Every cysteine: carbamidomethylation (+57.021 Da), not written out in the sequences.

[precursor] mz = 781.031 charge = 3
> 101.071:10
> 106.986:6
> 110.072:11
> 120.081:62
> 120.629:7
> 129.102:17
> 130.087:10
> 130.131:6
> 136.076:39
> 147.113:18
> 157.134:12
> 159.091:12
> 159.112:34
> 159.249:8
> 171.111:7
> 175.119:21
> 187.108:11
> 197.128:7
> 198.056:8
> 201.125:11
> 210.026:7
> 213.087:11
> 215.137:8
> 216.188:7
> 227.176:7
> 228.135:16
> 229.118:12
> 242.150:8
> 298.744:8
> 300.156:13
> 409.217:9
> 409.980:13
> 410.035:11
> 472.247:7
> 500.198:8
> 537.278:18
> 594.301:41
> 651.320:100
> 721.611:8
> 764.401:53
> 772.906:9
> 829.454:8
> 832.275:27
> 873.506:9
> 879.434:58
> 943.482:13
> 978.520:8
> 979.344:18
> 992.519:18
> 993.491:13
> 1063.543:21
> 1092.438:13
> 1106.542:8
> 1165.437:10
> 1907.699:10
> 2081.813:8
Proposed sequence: SVPDGTECGDFLALDLGGTNFR - 0.90
Monoisotopic mass: 2340.0692 Da; Intensity explained: 57%; Bonds covered: 10 of 21; Neutral mass: 2340.071 Da
Annotated peaks: 175.12 [y_1], 537.28 [y_4], 594.30 [y_5], 651.32 [y_6], 764.40 [y_7], 879.43 [y_8], 992.52 [y_9], 1063.54 [y_10], 187.11 [b_2], 1165.44 [b_11], 159.11 [a_2], 171.11 [LG internal], 197.13 [VP internal], 201.13 [LD-CO internal], 213.09 [PD internal], 228.14 [LGG internal], 229.12 [LD internal], 300.16 [ALD internal], 500.20 [PDGTE internal], 120.08 [imm. F]

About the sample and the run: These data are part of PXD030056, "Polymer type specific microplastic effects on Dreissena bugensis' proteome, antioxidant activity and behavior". This sample is of Dreissena rostriformis bugensis origin. Sample conditions: material: digestive gland. Enzyme used for proteolysis: trypsin. Measurements were performed with Q Exactive HF-X as the instrument.